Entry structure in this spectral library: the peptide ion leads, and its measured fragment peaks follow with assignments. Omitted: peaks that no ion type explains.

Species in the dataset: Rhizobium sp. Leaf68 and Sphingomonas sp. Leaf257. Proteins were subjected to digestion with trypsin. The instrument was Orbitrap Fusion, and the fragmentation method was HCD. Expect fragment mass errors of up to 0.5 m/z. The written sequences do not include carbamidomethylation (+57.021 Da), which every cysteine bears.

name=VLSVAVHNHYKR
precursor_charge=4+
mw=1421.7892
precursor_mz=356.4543
mz  height  assignment
855.44  158  y6 13C
854.47  331  y6
837.47  62  y6-NH3
718.39  286  y5 13C
717.42  735  y5
701.42  77  y5-NH3 13C
700.40  192  y5-NH3
605.96  97  y10++
604.37  134  y4 13C
603.36  479  y4
562.48  79  y9++
512.99  415  y8++
477.45  236  y7++
467.29  55  y3 13C
466.30  250  y3
449.25  53  y3-NH3
427.88  999  y6++
359.29  121  y5++
303.21  129  y2
282.15  59  b3-H2O
213.18  72  b2
185.16  426  a2
175.11  508  y1
158.20  52  y1-NH3
136.14  68  imm(Y)
110.22  276  imm(H)
Conf.: confident, 99%

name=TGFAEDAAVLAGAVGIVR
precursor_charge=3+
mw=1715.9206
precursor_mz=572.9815
mz  height  assignment
975.54  72  b10
863.37  135  b9 13C
862.41  372  b9
856.58  62  y9 13C
855.61  196  y9
845.35  32  b9-H2O 13C
844.40  65  b9-H2O
764.34  109  b8 13C
763.33  256  b8
746.27  74  b8-H2O 13C
745.35  181  b8-H2O
743.46  199  y8 13C
742.54  497  y8
693.27  28  b7 13C
692.29  66  b7
674.30  55  b7-H2O
672.41  332  y7 13C
671.43  999  y7
621.26  31  b6
615.35  46  y6 13C
614.39  171  y6
603.29  50  b6-H2O
552.27  64  b12++
544.42  82  y5 13C
543.38  303  y5
523.82  64  b11++
488.36  139  b10++
377.21  32  b4
306.09  75  b3
274.11  29  y2
257.17  38  y2-NH3
175.08  154  y1
159.05  46  b2
157.11  52  y1-H2O
120.02  129  imm(F)
Conf.: confident, 99%

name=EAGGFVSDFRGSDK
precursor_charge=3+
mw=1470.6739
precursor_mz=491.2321
mz  height  assignment
912.37  101  y8 13C
911.46  430  y8
824.40  113  y7
709.39  263  y6
636.41  239  y12++
607.92  131  y11++
579.30  190  y10++
505.92  999  y9++
444.24  107  b5-H2O
412.72  112  y7++
355.32  735  y6++
297.13  300  b4-H2O
262.11  254  y2
201.12  137  b2
183.09  348  b2-H2O
175.12  181  y3++
173.07  188  a2
147.10  195  y1
129.13  395  y1-H2O
120.06  844  imm(F)
Conf.: confident, 99%

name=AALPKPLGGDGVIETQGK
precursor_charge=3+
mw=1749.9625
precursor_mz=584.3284
mz  height  assignment
1076.62  56  b12
1060.55  100  y11
978.49  65  b11 13C
977.54  244  b11
831.47  79  y8
805.14  98  y16++
748.54  354  y15++ or b8
739.59  114  y15-H2O++
700.02  102  y14++
676.34  242  y6 13C
675.36  999  y6
657.40  54  y6-H2O
635.92  352  y13++
626.94  58  y13-H2O++
578.36  51  b6
563.26  80  y5 13C
562.30  549  y5
550.45  86  a6
545.36  49  y5-H2O 13C
544.25  145  y5-H2O
489.35  75  b11++
434.30  51  y4 13C
433.28  469  y4
338.25  122  y6++
332.18  69  y3
315.21  94  y3-NH3
256.15  135  b3
204.12  158  y2
143.04  187  b2
129.11  339  y1-H2O
115.05  124  a2
Conf.: confident, 99%

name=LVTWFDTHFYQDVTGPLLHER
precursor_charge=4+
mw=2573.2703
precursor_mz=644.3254
mz  height  assignment
1038.16  247  y17++
1021.64  75  y9
923.52  128  y8 13C
922.50  425  y8
907.30  118  y15++
822.50  107  y7 13C
821.51  428  y7
788.37  88  y13++ or y19+++
768.34  64  b12-H2O++
765.46  77  y6 13C
764.50  321  y6
714.43  55  y12++
692.48  134  y17+++
667.36  91  y5
555.40  53  y4 13C
554.36  309  y4
461.89  180  y8++
441.19  257  y3
411.27  297  y7++
382.88  286  y6++
314.19  67  b3
221.16  53  y3++
213.16  337  b2
185.14  999  a2
175.07  104  y1
159.03  137  imm(W)
157.07  66  y1-H2O
120.10  71  imm(F)
Conf.: confident, 99%

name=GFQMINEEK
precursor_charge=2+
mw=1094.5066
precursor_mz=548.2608
mz  height  assignment
892.49  38  y7 13C
891.47  201  y7
875.32  56  y7-NH3 13C
874.41  273  y7-NH3
873.47  64  y7-H2O
764.36  152  y6 13C
763.41  675  y6
745.36  38  y6-H2O
633.38  80  y5 13C
632.36  460  y5
615.25  37  y5-NH3
539.41  89  prec-H2O++
520.17  68  y4 13C
519.27  509  y4
502.19  107  y4-NH3
464.22  47  b4
437.28  781  y7-H2O++
405.20  101  y3
387.20  109  y3-H2O
373.22  82  y6-H2O++
333.16  262  b3
316.24  44  b3-NH3
276.15  216  y2
260.13  127  y4++
258.14  97  y2-H2O
205.09  304  b2
177.03  999  a2
147.08  107  y1
129.10  140  y1-H2O
120.09  393  imm(F)
Conf.: confident, 99%